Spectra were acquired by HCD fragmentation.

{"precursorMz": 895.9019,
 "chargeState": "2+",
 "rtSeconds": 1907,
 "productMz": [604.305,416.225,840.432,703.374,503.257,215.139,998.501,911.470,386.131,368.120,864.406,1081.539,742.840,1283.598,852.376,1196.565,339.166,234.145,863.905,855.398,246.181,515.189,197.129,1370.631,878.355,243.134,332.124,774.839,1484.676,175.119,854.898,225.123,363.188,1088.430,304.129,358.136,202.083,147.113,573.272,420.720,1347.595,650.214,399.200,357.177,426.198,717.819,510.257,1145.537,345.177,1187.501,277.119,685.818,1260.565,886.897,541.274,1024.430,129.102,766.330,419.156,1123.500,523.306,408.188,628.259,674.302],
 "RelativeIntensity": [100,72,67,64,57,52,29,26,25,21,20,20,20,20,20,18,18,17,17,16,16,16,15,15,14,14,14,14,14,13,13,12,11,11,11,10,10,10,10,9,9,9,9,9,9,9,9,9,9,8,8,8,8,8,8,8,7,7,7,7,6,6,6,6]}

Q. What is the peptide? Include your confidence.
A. EINSSDM[Oxidation]SAHVTSPSGR 99%

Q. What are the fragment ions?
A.
175.119	y1
416.225	y4
503.257	y5
604.305	y6
703.374	y7
840.432	y8
420.720	y8(2+)
911.470	y9
998.501	y10
1145.537	y11
573.272	y11(2+)
1260.565	y12
1347.595	y13
674.302	y13(2+)
717.819	y14(2+)
774.839	y15(2+)
243.134	b2
357.177	b3
1088.430	b10
1187.501	b11
399.200	y4-NH3
1081.539	y11-CH4SO
541.274	y11-CH4SO(2+)
1196.565	y12-CH4SO
1283.598	y13-CH4SO
1370.631	y14-CH4SO
685.818	y14-CH4SO(2+)
1484.676	y15-CH4SO
742.840	y15-CH4SO(2+)
766.330	y15-NH3(2+)
225.123	b2-H2O
339.166	b3-H2O
426.198	b4-H2O
628.259	b6-H2O
1024.430	b10-CH4SO
1123.500	b11-CH4SO
215.139	a2
863.905	prec-CH4SO(2+)
886.897	prec-H2O(2+)
202.083	int. NS
864.406	prec-CH4SO(2+) iso1

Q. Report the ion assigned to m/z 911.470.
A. m/z 911.470 = y9; the last 9 residues (AHVTSPSGR), charge 1+.